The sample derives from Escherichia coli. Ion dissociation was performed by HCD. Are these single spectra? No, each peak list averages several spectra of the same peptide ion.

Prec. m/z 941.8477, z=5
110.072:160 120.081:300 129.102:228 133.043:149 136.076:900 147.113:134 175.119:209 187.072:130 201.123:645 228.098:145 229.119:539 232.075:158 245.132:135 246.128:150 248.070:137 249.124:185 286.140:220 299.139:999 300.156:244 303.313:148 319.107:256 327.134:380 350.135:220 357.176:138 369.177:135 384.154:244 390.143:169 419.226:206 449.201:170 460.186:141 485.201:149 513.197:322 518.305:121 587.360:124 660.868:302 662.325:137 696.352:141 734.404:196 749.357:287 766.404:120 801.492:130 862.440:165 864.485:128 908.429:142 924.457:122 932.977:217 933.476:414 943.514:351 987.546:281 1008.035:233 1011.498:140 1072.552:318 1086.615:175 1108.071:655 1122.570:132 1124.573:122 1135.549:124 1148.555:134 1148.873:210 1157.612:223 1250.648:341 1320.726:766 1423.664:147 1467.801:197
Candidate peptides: {"DLAC[Carbamidomethyl]LGFSADLVMQSFC[Carbamidomethyl]HTAAYPKPVDVNTHHTLPDFIM[Oxidation]NR": "90%"}
Elemental formula: C207H314N56O62S4
Monoisotopic mass: 4704.2022 Da
Explained intensity: 24%
Cleavages seen: 8 of 40
Taxon: Escherichia coli
Peak annotations: 110.072 = Imm-H | 120.081 = Imm-F | 133.043 = Imm-C(cam) | 136.076 = Imm-Y | 175.119 = y1 | 201.123 = a2 | 229.119 = b2 | 300.156 = b3 | 460.186 = b4 | 696.352 = y5 | 908.429 = y7 | 1011.498 = y17^2 | 1122.570 = y9